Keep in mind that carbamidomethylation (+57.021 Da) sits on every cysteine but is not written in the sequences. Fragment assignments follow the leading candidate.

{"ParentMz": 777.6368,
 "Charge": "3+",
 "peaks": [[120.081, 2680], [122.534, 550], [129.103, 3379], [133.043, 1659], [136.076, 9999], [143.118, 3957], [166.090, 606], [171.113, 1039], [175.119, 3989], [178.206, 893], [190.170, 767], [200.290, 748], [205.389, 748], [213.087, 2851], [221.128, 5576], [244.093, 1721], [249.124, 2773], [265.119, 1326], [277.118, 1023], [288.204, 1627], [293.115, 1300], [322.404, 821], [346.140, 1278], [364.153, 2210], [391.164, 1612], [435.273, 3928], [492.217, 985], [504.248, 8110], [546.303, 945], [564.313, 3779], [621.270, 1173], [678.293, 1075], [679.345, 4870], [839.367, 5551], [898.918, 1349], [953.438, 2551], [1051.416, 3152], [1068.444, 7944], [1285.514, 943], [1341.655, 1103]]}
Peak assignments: 175.12 is y1 +R | 288.20 is y2 +L | 435.27 is y3 +F | 564.31 is y4 +E | 679.35 is y5 +D | 839.37 is y6 +C | 1068.44 is y8 +DN | 1285.51 is y10 +GC | 249.12 is b2 +TF | 364.15 is b3 +D | 492.22 is b4 +Q | 546.30 is y4-18 | 1051.42 is y8-17 | 346.14 is b3-18 | 621.27 is b5-18 | 221.13 is a2 | 244.09 is DQ internal | 265.12 is EY-28 internal | 277.12 is FE internal | 293.12 is EY internal | 391.16 is FDQ internal | 120.08 is Imm-F | 133.04 is Imm-C(cam) | 136.08 is Imm-Y
Sequences that fit: {"TFDQFEYDGCDNCDEFLR": "confident"}
PTMs: only the fixed ones
Calculated monoisotopic mass: 2329.8892 Da
Error: -0.3 ppm
Cleavages seen: 11 of 17
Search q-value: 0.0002

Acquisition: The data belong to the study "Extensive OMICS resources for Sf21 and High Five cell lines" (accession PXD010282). Organisms in this study: Spodoptera frugiperda and Trichoplusia ni. The sample: strain: High Five; material: cells; extract: tryptic peptides, high pH reversed-phase prefractionated; method: MaxQuant Andromeda peak list, HCD FTMS. Digested with trypsin. The peak lists were processed by MaxQuant, which moves fragments of known charge to their 1+ m/z.